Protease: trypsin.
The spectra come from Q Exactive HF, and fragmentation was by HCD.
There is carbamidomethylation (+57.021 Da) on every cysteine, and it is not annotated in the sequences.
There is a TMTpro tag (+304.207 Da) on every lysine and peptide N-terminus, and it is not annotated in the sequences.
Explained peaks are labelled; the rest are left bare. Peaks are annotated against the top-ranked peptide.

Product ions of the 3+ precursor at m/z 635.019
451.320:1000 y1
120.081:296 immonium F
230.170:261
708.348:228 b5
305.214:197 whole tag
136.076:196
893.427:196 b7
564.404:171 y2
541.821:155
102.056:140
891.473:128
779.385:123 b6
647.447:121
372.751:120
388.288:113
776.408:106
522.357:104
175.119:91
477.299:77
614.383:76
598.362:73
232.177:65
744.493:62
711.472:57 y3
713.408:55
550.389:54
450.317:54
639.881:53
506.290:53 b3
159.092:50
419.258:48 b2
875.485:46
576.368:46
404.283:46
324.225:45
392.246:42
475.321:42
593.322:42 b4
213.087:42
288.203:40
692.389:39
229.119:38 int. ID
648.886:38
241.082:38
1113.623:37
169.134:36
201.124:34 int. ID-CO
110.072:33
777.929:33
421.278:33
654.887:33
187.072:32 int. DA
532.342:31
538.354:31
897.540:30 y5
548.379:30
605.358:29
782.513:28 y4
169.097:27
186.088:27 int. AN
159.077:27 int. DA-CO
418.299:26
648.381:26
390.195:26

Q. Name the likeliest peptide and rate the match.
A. GGSSDANIDAFIK, probability 99%

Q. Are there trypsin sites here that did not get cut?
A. Zero.

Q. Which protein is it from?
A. UDP-glycosyltransferase 87A1 (UGT87A1, O64732), residues 422 to 434 (not unique: other genes encoding it, 3).